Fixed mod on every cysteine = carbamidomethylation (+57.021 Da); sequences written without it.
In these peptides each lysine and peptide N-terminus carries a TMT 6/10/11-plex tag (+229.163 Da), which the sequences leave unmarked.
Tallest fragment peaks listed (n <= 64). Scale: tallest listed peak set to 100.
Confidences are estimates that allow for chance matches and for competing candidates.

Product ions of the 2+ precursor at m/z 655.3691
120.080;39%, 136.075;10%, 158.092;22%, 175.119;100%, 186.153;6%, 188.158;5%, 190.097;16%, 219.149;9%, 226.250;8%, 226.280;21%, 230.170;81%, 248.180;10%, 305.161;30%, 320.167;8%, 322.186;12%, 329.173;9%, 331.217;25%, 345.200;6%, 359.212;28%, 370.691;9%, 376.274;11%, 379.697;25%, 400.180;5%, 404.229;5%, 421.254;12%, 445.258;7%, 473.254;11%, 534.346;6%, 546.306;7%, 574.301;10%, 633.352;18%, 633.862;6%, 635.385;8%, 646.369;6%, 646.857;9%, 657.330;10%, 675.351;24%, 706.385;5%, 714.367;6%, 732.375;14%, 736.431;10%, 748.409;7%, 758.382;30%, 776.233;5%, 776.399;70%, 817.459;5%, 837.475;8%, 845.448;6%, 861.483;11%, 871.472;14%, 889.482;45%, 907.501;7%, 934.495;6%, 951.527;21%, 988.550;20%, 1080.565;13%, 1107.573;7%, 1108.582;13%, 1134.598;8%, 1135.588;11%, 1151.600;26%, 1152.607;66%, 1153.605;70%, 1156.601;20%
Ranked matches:
- ENTTTIVFR - almost certain, 99%
Mods: only the fixed ones; Elemental formula: C55[13C]4H97N14[15N]O18; Calculated mass: 1308.7241 Da; Precursor error: -0.3 ppm; Share of listed intensity explained: 60%; Source protein: Kinetochore-associated protein 1 (KNTC1, P50748); Protein's organism: Homo sapiens; Stretches of unproven order: none
Assigned peaks: 175.119 is y1, 322.186 is y2, 421.254 is y3, 534.346 is y4, 635.385 is y5, 736.431 is y6, 837.475 is y7, 951.527 is y8, 359.212 is b1, 473.254 is b2, 574.301 is b3, 675.351 is b4, 776.399 is b5, 889.482 is b6, 988.550 is b7, 158.092 is y1-NH3, 305.161 is y2-NH3, 404.229 is y3-NH3, 934.495 is y8-NH3, 657.330 is b4-H2O, 758.382 is b5-H2O, 871.472 is b6-H2O, 331.217 is a1, 445.258 is a2, 546.306 is a3, 861.483 is a6, 646.369 is parent-H2O++, 646.857 is parent-NH3++, 120.080 is Imm-F, 230.170 is cleaved tag

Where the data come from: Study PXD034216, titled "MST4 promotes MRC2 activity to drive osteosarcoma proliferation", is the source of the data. Sample organism: Homo sapiens. Experimental condition: strain: SaOS-2; material: osteosarcoma cells; tmt mix: MST4 overexpression and empty vector control, three replicates each. The proteins were cleaved with trypsin. Fragmentation: HCD; instrument: Orbitrap Fusion.